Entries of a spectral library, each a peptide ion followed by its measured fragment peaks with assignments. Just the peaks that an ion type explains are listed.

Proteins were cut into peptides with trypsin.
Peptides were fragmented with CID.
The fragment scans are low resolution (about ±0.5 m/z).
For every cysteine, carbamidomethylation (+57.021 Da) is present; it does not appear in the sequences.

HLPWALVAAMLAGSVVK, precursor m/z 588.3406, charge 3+
432.1[28](y4) 432.9[8](y4 isotope) 444.7[20](b8++) 480.4[22](b9++)
489.2[47](y5) 490.2[11](y5 isotope) 560.2[17](y6) 602.3[43](b11++)
638.0[100](b12++) 666.4[21](b13++) 673.3[10](y7) 700.9[8](b14-H2O++)
759.2[15](b15++) 809.0[85](b16++)
Reliability: confident, 99%